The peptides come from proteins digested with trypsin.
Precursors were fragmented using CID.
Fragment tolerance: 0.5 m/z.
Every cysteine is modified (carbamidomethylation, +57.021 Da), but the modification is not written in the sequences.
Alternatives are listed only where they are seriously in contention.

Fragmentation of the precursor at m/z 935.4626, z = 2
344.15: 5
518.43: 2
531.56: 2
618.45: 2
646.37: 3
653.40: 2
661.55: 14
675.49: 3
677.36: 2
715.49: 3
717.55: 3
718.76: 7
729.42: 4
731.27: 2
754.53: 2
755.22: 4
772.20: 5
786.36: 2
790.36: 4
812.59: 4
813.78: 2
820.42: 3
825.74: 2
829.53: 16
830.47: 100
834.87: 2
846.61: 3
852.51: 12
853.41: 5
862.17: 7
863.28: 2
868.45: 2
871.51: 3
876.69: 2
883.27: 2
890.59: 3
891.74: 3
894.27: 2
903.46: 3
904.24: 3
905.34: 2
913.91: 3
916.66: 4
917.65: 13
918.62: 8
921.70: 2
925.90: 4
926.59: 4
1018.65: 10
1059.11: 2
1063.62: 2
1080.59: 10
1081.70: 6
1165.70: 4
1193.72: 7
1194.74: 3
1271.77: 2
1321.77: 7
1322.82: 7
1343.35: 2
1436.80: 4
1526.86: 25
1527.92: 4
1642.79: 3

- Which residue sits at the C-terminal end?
  That is lysine (K).

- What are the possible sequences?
  GYAAADGAISFEAQRNTK
Confidence: 90%

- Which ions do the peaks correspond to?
  518.43 is y_4; 646.37 is y_5; 661.55 is y_12 2+; 677.36 is b_8; 717.55 is y_6; 754.53 is y_14 2+; 790.36 is b_9; 829.53 is y_7-NH3; 846.61 is y_7; 926.59 is p-H2O 2+; 1063.62 is y_9-NH3; 1080.59 is y_9; 1081.70 is y_9 isotope; 1193.72 is y_10; 1194.74 is y_10 isotope; 1321.77 is y_12; 1322.82 is y_12 isotope; 1436.80 is y_13

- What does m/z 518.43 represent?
  The identity of the m/z 518.43 peak is y_4: the last 4 residues (RNTK), charge 1+.

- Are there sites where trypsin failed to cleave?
  Missed cleavage count: 1; located after R15.

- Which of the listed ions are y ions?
  y4, y5, y6, y7, y9, y10, y12, y13 and y14.